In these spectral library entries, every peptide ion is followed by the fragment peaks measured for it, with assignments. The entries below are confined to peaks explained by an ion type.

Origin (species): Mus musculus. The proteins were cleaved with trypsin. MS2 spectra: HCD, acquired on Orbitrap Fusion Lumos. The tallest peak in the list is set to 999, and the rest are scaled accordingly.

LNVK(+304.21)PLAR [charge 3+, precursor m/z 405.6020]
158.092   61 (y1-17) / 175.119   296 (y1) / 183.149   186 (int. PL-28) / 200.139   90 (a2) / 211.108   201 (b2-17) / 211.144   130 (int. PL)
228.135   654 (b2) / 228.650   53 (y4(2+)) / 229.128   81 (y2-17) / 246.156   78 (y2) / 282.182   176 (int. PLA) / 305.215   763 (tag ion)
342.214   47 (y3-17) / 359.240   95 (y3) / 438.283   32 (y4-18) / 439.267   131 (y4-17) / 444.802   123 (y5(2+)) / 456.293   999 (y4)
494.336   75 (y6(2+)) / 532.379   54 (int. VK(+304.21)) / 551.357   37 (y7(2+)) / 646.422   68 (int. NVK(+304.21))
ID confidence: 99%

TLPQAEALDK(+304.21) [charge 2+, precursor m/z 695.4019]
187.144   228 (a2) / 198.124   242 (int. PQ-28) / 200.103   46 (int. QA) / 201.087   52 (int. AE) / 215.139   52 (b2) / 226.119   999 (int. PQ)
272.124   48 (int. AEA) / 297.156   478 (int. PQA) / 305.215   141 (tag ion) / 426.199   263 (int. PQAE) / 451.320   647 (y1) / 497.236   168 (int. PQAEA)
530.801   86 (y7-18(2+)) / 566.347   826 (y2) / 579.822   112 (y8-17(2+)) / 588.334   333 (y8(2+)) / 610.320   60 (int. PQAEAL) / 679.432   637 (y3)
750.469   633 (y4) / 861.500   78 (y5-18) / 879.511   356 (y5) / 950.548   724 (y6) / 1061.583   52 (y7-17) / 1078.604   52 (y7)
1175.650   76 (y8)
ID confidence: 99%